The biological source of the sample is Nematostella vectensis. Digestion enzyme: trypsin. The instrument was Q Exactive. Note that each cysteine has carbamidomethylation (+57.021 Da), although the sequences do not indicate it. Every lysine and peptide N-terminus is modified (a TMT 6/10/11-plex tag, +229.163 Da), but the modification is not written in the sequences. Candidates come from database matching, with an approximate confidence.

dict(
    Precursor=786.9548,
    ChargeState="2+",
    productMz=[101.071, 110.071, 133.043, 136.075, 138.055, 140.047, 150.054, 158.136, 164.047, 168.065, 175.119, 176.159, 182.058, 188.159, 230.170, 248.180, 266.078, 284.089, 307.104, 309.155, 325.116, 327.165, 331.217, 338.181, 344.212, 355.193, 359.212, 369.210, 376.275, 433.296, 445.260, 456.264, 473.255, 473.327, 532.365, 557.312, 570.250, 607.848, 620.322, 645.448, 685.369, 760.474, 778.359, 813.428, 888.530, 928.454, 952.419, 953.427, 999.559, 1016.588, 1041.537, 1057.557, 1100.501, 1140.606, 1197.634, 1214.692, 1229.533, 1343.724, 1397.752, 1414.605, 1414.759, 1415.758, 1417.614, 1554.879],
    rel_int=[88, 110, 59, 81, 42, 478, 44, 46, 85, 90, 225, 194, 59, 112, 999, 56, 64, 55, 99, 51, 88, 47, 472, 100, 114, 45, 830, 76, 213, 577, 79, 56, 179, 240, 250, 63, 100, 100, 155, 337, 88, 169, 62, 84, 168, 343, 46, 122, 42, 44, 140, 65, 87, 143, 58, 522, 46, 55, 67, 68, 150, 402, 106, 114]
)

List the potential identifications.
EPTQQDLVGK (99%)

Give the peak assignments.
{"376.275": "y1 +K", "433.296": "y2 +G", "532.365": "y3 +V", "645.448": "y4 +L", "760.474": "y5 +D", "888.530": "y6 +Q", "1016.588": "y7 +Q", "1214.692": "y9 +PT", "607.848": "y9^2", "359.212": "b1 +E", "456.264": "b2 +P", "557.312": "b3 +T", "685.369": "b4 +Q", "813.428": "b5 +Q", "928.454": "b6 +D", "1041.537": "b7 +L", "1140.606": "b8 +V", "1197.634": "b9 +G", "999.559": "y7-NH3", "331.217": "a1", "309.155": "PTQ-H2O internal", "327.165": "PTQ internal", "570.250": "PTQQD internal", "101.071": "immonium Q", "230.170": "cleaved tag"}

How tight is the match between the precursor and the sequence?
By calculation the m/z is 786.9535, which means an error of +1.6 ppm.